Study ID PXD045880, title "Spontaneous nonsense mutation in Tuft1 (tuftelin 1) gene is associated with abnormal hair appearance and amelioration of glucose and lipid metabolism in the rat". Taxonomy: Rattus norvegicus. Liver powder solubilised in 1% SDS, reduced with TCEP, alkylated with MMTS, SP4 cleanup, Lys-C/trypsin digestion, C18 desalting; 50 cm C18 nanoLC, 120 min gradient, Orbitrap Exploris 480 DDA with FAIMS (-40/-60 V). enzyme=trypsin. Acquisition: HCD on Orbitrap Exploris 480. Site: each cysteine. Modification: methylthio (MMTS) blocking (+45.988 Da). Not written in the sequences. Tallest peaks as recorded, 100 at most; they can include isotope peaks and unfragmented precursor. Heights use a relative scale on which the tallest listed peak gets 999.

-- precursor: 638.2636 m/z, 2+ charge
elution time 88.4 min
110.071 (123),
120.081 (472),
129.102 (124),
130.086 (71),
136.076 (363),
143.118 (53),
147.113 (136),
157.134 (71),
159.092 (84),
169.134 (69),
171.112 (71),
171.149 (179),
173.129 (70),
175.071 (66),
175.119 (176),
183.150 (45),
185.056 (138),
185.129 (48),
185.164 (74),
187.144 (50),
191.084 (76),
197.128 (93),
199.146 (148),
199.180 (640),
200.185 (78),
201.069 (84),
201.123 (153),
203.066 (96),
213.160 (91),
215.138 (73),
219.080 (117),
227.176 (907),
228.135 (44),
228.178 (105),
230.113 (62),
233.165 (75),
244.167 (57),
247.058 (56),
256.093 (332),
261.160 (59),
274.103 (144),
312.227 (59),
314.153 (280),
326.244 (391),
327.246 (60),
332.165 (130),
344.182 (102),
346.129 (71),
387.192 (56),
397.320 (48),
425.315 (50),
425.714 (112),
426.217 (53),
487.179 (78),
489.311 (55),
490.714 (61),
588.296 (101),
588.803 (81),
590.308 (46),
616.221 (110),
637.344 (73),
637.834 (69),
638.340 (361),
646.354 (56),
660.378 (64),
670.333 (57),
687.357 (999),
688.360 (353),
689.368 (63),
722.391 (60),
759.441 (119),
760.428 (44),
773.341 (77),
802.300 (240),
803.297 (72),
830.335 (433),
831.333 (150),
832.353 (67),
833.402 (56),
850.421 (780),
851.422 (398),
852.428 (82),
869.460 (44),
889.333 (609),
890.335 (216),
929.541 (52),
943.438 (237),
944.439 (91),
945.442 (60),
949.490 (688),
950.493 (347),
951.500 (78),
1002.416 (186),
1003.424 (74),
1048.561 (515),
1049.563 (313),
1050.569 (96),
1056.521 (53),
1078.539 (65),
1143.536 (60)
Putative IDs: {"DSALSWEYCR": "99%"}
Formula: C54H78N14O18S2
Calculated mass: 1274.5060 Da
Precursor error: +5.2 ppm
Bond coverage: 7 of 9
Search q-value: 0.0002
Source protein: Hepatocyte growth factor activator serine protease (Hgfac, F7ELL4)
Order taken from the database: D1-S2, Y8-C9
Peak annotations:
175.12  y(1)
487.18  y(3)
616.22  y(4)
802.30  y(5)
889.33  y(6)
1002.42  y(7)
203.07  b(2)
274.10  b(3)
185.06  b(2)-18
256.09  b(3)-18
175.07  a(2)
136.08  imm. Y
159.09  imm. W
803.30  y(5) iso1
890.34  y(6) iso1
1003.42  y(7) iso1
Apparently also in the isolation window: LLVVYPWTQR (2+), giving b(2) 227.18, b(3) 326.24, b(4) 425.32, y(4) 590.31, y(5) 687.36, y(6) 850.42, y(7) 949.49, y(8) 1048.56